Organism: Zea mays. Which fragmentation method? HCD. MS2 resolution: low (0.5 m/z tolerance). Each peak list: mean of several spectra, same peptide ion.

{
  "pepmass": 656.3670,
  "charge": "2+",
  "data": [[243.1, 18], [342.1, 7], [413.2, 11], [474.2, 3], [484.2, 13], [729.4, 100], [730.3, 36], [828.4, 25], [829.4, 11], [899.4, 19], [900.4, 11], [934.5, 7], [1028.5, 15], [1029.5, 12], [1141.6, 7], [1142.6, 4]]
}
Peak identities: 474.2 [y_4], 729.4 [y_7], 828.4 [y_8], 899.4 [y_9], 1028.5 [y_10], 1141.6 [y_11], 413.2 [b_4], 484.2 [b_5], 342.1 [y_3-NH3], 730.3 [y_7 iso1], 829.4 [y_8 iso1], 900.4 [y_9 iso1], 1029.5 [y_10 iso1], 1142.6 [y_11 iso1]
Suggested sequence: AVLEAVPASDAIR
How sure: 99%
Modified residues: none
Theoretical neutral mass: 1310.7194 Da
Explained intensity: 92%
Cleavages seen: 6 of 12
Residues the ladder does not order: A1-V2, P7-S9, D10-R13